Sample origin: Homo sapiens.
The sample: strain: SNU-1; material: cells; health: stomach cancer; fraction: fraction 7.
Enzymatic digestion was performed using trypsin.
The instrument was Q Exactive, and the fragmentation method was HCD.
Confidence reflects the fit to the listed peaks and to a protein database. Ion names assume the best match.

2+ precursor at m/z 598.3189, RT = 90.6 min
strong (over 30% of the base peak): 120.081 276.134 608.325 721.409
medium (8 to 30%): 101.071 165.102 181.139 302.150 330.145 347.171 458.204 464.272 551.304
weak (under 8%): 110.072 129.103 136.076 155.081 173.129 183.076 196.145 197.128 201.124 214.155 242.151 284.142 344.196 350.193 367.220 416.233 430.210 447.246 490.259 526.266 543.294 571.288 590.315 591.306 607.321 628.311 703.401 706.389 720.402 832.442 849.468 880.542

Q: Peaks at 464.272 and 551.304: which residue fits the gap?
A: The gap equals 87.032 and corresponds to serine (S), which has a residue mass of 87.032.

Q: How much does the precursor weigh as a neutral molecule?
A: First m/z − 1.00728, then × 2: 1194.623 Da.

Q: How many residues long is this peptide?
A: Residue count: 10.

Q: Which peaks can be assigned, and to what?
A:
y1 +R(+6)	181.139
y2 +W	367.220
y3 +P	464.272
y4 +S	551.304
y5 +G	608.325
y6 +I	721.409
y7 +Q	849.468
b3 +QAF	347.171
y2-NH3	350.193
y3-NH3	447.246
y5-H2O	590.315
y6-H2O	703.401
y7-NH3	832.442
y7-H2O++	416.233
y8-NH3++	490.259
b2-NH3	183.076
b3-NH3	330.145
b4-NH3	458.204
b5-NH3	571.288
b6-NH3	628.311
a1	101.071
internal QI-CO	214.155
internal QI	242.151
internal FQ	276.134
immonium F	120.081

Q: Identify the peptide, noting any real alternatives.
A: QAFQIGSPWR(+6) (99%)

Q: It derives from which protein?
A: Aldehyde dehydrogenase 1A1 (ALDH1A1, P00352), residues 69 to 78.

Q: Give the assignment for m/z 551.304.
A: m/z 551.304 = y4; the last 4 residues (SPWR), charge 1+.

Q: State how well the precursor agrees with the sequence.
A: Since the calculated m/z is 598.3193, the error works out to -0.7 ppm.